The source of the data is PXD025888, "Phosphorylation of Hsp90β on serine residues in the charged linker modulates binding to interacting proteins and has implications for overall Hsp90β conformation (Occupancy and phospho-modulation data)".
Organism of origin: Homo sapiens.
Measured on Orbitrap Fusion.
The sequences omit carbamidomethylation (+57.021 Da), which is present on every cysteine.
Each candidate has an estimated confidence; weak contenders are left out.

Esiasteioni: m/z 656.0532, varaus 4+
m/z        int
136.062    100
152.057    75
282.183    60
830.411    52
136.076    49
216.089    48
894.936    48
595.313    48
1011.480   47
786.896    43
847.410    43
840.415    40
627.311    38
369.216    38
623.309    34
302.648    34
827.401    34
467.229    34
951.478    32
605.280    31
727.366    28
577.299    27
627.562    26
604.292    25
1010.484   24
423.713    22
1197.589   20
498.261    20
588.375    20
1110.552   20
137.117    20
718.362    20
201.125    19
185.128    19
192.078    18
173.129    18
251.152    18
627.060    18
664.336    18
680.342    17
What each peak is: 282.183 -> y2, 830.411 -> y14-H3PO4 2+, 136.076 -> imm. Y, 894.936 -> y15-H3PO4 2+, 595.313 -> y5, 786.896 -> y13-H3PO4 2+, 847.410 -> b7-NH3, 840.415 -> b14-NH3 2+, 369.216 -> y3, 302.648 -> b5-H2O 2+, 827.401 -> y7-H3PO4, 467.229 -> b4-H2O, 605.280 -> b5-NH3, 727.366 -> b12-NH3 2+, 577.299 -> y5-H2O, 604.292 -> b5-H2O, 423.713 -> b7-H2O 2+, 498.261 -> y4, 718.362 -> b6-NH3, 185.128 -> y1, 251.152 -> internal LH, 664.336 -> y6-H3PO4
Possible identities:
  QQDLHLESPQR[Label:13C(6)15N(4)]QPEYS[Phospho]PESPR[Label:13C(6)15N(4)] - 0.99
Modifications: a heavy SILAC label on R11, phosphorylation on S16 and a heavy SILAC label on R21
Formula: C95[13C]12H166N25[15N]8O41P
Monoisotopic mass: 2620.1822 Da
Backbone bonds with an ion: 5 of 20
Taxon: Homo sapiens
Measured neutral mass: 2620.184 Da